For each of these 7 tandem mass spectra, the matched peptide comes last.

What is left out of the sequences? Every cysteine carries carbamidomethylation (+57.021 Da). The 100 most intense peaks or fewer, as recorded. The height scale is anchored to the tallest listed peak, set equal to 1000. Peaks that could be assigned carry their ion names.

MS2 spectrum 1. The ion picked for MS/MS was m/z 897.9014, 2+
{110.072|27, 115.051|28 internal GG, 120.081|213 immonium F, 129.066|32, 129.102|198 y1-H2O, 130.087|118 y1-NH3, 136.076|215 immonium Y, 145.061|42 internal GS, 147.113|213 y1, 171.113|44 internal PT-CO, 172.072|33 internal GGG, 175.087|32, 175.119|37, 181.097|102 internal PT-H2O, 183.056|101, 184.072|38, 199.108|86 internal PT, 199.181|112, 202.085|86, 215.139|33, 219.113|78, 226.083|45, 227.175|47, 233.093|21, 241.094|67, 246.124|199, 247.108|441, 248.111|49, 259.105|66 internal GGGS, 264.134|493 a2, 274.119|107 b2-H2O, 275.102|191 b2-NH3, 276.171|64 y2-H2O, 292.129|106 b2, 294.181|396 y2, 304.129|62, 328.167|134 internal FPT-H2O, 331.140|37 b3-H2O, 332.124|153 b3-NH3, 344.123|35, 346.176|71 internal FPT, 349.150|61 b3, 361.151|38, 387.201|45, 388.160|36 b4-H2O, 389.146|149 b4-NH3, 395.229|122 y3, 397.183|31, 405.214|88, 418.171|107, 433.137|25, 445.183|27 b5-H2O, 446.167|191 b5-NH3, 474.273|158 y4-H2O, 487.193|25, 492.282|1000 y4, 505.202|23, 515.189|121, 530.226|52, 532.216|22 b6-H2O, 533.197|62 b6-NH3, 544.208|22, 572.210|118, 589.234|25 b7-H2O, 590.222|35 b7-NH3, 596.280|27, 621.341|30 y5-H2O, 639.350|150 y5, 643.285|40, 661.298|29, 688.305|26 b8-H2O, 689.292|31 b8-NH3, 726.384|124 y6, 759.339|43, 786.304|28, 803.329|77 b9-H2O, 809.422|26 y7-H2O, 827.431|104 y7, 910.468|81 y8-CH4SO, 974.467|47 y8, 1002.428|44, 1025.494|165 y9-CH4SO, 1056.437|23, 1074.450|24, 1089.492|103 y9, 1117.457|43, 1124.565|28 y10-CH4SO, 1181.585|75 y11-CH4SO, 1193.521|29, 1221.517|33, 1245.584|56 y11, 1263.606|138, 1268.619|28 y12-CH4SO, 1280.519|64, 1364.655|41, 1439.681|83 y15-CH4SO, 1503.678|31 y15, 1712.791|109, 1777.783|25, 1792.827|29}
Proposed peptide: QYGGGSGVDM[+15.9949]TSFPTFK (0.99)
Modified residues: oxidation on M10 | Formula: C79H115N19O27S | Theoretical neutral mass: 1793.7931 Da | Mass error: -2.7 ppm | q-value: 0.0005 | Order not shown by the fragments: Q1-Y2, G4-S6, G7-V8

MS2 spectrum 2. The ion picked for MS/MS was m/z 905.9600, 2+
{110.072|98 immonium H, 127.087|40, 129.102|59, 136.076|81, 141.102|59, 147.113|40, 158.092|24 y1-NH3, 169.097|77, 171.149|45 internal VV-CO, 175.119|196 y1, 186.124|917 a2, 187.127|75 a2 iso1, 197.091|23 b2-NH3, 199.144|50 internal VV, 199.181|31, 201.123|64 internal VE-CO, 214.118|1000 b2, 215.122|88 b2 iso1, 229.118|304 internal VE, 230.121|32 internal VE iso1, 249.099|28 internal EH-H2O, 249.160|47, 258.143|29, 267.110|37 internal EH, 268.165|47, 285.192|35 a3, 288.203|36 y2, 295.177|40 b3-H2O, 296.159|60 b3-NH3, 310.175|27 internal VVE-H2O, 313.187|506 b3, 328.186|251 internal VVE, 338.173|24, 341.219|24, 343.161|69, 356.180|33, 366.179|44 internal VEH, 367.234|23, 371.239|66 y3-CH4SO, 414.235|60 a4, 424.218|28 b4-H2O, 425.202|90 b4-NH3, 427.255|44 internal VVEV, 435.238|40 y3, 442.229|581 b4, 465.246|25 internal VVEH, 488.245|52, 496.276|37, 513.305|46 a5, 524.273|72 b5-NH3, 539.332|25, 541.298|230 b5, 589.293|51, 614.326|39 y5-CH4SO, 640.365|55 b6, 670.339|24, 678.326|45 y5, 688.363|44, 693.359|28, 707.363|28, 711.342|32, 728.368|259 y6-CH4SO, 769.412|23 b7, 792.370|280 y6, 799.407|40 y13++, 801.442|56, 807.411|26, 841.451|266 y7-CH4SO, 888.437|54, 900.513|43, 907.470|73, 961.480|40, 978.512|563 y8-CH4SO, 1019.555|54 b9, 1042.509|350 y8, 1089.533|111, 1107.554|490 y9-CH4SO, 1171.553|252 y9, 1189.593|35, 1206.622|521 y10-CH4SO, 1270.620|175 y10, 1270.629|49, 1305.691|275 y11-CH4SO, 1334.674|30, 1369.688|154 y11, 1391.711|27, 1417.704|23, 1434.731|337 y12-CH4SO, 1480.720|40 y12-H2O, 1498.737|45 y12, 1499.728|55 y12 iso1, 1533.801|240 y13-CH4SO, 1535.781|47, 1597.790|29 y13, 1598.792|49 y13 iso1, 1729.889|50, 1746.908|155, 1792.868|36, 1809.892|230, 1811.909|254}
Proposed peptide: NVVEVVEHINNEM[+15.9949]LR (0.99)
Modified residues: oxidation on M13 | Formula: C76H127N23O26S | Theoretical neutral mass: 1809.9043 Da | Mass error: +0.6 ppm | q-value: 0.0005 | Order not shown by the fragments: N1-V2, H8-I9, N11-E12

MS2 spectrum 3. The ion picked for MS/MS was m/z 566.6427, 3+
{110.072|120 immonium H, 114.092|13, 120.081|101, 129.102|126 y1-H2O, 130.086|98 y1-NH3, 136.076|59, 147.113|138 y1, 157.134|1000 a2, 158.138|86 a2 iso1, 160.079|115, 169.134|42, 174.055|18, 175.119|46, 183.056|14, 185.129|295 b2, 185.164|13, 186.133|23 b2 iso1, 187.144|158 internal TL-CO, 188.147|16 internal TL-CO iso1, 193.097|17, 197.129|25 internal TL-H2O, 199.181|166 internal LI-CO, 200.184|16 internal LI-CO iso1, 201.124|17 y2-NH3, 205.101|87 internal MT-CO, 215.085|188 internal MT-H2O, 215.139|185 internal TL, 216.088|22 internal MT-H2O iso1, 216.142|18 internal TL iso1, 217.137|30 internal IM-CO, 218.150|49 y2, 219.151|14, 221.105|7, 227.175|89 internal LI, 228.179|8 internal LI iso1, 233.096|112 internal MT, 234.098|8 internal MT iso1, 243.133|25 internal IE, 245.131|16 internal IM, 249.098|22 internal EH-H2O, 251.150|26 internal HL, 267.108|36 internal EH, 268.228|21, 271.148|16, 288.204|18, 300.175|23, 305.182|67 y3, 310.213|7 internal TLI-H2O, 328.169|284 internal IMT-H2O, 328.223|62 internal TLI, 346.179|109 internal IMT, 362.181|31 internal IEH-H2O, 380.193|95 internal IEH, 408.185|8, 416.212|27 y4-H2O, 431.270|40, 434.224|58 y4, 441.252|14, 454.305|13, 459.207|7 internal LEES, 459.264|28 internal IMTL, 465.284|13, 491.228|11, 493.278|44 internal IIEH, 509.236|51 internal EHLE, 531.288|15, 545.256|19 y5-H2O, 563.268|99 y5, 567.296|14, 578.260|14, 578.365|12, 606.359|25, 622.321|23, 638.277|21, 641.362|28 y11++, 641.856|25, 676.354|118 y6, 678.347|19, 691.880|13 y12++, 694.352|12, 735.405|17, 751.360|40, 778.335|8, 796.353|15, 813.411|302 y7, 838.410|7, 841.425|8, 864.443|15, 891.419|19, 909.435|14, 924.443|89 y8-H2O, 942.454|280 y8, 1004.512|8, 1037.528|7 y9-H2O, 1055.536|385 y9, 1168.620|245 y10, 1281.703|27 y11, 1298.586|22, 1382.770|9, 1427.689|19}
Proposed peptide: AIMTLIIEHLEESAK (0.99)
Modified residues: none | Formula: C75H128N18O24S | Theoretical neutral mass: 1696.9070 Da | Mass error: -0.4 ppm | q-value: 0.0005 | Order not shown by the fragments: A1-I2

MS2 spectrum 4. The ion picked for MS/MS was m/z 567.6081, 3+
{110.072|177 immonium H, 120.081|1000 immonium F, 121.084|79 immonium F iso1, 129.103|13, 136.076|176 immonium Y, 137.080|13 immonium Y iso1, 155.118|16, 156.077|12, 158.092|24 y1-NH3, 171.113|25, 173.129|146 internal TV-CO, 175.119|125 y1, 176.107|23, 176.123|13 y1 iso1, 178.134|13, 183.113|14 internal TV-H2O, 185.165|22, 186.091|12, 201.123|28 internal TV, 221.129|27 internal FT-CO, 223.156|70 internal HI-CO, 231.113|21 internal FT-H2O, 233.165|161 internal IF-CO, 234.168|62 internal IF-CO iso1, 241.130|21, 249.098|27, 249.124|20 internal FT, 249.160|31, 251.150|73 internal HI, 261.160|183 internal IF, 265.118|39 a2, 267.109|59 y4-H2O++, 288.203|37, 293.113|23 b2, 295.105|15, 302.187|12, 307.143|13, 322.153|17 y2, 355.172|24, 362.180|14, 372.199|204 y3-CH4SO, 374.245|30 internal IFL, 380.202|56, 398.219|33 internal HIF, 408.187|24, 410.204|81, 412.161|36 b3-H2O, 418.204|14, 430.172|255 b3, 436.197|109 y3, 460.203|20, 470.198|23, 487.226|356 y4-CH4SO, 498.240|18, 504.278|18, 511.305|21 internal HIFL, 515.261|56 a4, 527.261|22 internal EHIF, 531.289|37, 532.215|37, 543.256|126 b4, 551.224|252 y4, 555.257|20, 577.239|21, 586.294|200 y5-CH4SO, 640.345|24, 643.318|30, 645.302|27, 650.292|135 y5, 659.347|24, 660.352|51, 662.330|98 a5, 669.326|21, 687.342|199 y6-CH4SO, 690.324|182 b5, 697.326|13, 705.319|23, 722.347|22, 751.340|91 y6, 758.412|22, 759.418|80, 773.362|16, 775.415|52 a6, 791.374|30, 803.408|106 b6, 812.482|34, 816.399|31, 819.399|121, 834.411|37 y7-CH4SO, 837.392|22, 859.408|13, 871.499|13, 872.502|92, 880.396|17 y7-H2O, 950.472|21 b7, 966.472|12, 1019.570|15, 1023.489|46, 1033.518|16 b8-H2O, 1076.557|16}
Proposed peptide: YEHIFLFTVDNM[+15.9949]R (0.99)
Modified residues: oxidation on M12 | Formula: C78H113N19O22S | Theoretical neutral mass: 1699.8028 Da | Mass error: -0.2 ppm | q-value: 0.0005 | Order not shown by the fragments: Y1-E2

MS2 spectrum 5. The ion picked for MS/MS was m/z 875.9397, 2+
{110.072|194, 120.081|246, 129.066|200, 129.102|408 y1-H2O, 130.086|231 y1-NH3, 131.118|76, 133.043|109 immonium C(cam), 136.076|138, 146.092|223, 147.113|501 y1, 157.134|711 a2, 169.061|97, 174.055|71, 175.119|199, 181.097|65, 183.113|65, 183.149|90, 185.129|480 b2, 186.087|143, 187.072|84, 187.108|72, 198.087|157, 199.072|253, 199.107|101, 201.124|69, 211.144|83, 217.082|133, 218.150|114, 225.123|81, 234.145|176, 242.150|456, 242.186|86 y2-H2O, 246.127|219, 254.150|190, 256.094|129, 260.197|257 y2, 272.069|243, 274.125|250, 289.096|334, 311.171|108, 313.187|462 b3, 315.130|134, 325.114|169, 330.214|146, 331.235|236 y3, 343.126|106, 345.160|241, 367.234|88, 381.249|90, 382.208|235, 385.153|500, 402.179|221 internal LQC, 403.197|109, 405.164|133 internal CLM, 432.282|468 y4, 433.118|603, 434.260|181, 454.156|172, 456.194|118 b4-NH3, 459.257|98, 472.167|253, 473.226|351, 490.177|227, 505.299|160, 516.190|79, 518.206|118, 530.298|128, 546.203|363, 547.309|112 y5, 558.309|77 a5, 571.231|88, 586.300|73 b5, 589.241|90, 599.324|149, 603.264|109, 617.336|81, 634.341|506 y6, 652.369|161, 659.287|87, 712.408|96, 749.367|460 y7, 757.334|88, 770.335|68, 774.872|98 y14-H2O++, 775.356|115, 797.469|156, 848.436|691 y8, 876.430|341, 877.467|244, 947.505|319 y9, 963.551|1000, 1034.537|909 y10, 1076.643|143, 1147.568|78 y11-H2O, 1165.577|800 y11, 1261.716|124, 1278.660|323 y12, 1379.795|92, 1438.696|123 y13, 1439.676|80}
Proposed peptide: ALQCLMSVVDSDTAIK (0.99)
Modified residues: only the fixed ones | Formula: C73H127N19O26S2 | Theoretical neutral mass: 1749.8641 Da | Mass error: +0.4 ppm | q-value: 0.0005 | Order not shown by the fragments: A1-L2

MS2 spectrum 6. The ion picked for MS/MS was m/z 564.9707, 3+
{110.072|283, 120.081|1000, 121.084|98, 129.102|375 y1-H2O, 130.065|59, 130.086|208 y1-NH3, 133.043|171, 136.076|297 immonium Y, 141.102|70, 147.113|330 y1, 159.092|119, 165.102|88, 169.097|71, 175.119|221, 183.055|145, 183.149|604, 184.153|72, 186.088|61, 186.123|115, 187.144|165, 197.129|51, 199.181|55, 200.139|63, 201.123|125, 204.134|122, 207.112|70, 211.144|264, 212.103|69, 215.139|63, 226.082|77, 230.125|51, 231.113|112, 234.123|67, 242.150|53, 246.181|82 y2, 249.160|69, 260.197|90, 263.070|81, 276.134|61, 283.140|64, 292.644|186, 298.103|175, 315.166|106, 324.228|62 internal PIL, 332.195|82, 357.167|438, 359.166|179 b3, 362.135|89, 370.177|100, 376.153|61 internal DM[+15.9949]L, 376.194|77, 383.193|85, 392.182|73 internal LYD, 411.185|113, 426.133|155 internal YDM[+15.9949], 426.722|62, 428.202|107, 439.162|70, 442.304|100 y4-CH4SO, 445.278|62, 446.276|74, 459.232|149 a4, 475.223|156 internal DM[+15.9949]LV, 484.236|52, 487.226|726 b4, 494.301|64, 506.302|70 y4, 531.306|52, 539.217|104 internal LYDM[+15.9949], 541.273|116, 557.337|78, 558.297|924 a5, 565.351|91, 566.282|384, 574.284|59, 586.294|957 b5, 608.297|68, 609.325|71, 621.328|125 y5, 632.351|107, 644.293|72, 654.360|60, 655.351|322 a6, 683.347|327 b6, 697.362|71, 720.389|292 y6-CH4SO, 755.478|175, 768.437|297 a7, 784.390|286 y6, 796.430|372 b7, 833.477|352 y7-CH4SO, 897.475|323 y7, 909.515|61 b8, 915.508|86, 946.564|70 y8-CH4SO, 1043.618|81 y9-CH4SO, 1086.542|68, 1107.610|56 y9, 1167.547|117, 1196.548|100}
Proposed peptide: SRDQVPILYDM[+15.9949]LVK (0.99)
Modified residues: oxidation on M11 | Formula: C75H125N19O23S | Theoretical neutral mass: 1691.8916 Da | Mass error: -0.8 ppm | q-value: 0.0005 | Order not shown by the fragments: S1-D3, M11-L12

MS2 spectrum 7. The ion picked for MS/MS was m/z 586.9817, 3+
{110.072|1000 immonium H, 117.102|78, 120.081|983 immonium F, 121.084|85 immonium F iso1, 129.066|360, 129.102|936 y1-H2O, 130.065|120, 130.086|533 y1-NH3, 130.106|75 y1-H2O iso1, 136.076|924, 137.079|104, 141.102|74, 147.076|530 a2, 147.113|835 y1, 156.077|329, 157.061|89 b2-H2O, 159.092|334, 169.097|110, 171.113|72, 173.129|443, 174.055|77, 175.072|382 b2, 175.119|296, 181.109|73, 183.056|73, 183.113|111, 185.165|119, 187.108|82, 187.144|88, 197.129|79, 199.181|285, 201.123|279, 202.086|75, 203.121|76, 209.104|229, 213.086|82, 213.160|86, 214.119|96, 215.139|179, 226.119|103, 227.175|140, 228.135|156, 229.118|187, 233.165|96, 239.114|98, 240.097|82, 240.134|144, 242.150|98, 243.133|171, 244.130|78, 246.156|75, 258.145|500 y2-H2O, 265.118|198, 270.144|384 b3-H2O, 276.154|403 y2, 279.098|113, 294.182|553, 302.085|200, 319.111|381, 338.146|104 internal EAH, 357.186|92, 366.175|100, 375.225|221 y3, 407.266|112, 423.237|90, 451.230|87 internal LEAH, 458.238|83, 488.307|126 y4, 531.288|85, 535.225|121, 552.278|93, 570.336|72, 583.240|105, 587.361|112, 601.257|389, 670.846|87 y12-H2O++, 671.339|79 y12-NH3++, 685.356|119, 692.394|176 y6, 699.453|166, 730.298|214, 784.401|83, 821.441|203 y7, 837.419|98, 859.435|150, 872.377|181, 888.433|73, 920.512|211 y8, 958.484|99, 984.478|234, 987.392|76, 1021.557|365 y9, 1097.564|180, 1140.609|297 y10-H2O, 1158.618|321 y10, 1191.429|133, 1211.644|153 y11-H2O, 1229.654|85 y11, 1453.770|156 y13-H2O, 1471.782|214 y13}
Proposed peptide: SSILEAHTVEGFLVEK (0.99)
Modified residues: none | Formula: C79H127N19O26 | Theoretical neutral mass: 1757.9200 Da | Mass error: +1.9 ppm | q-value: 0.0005 | Order not shown by the fragments: L4-E5, G11-F12

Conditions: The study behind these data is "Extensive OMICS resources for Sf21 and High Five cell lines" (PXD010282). The study's record names Spodoptera frugiperda and Trichoplusia ni. Proteins were digested with trypsin. These are deconvoluted peaks, so an ion of higher charge, the precursor included, can appear at its 1+ m/z.